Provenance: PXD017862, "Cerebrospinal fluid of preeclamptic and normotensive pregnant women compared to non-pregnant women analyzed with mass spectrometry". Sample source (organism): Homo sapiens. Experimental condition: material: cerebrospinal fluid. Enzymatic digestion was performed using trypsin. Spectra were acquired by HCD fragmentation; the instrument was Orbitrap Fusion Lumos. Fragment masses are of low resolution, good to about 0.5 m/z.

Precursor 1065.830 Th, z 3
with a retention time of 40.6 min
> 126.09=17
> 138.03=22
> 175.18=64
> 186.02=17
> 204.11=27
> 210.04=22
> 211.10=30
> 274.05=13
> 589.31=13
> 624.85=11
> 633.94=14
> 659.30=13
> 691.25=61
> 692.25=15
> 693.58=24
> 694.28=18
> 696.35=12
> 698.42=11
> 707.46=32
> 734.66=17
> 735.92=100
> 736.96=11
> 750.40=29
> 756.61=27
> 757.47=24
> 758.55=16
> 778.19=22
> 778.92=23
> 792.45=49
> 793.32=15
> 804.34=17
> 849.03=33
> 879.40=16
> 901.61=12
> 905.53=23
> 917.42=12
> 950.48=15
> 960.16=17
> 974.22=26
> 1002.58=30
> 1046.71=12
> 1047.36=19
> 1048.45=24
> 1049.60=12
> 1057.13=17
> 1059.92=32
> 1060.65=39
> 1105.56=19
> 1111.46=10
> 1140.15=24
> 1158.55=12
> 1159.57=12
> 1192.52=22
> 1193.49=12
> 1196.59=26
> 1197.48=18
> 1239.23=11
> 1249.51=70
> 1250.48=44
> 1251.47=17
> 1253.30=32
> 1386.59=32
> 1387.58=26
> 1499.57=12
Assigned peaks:
ion	m/z
y_1 +R	175.18
y_6	691.25
y_7 +L	804.34
y_8 +L	917.42
y_9 +M	1048.45
y_10 +G	1105.56
y_11 +S	1192.52
y_12 +G	1249.51
y_13 +H	1386.59
y_14 +L	1499.57
b_7	879.40
b_8 +A	950.48
b_12++	707.46
b_13++ +G	735.92
b_14++ +L	792.45
b_15++ +I	849.03
b_16++ +L	905.53
b_17++ +H	974.22
b_18++ +G	1002.58
b_21++ +SGM	1140.15
b_22++ +L	1196.59
b_23++ +L	1253.30
b_6 or y_14++	750.40
precursor-H2O+++	1059.92
y_6 iso1	692.25
y_9 iso1	1049.60
y_11 iso1	1193.49
y_12 iso1	1250.48
Best match: RHQEAQEAC(cam)SSQ(deam)GLILHGSGMLLPC(cam)GSDR
Estimated confidence: very likely
Alternative assignments: RHQEAQ(deam)EAC(cam)SSQGLILHGSGMLLPC(cam)GSDR, long shot
Modifications: carbamidomethylation on C9, deamidation on Q12 and carbamidomethylation on C25; Bonds covered: 15 of 28; Stretches of unproven order: R1-E7, C9-Q12, P24-D28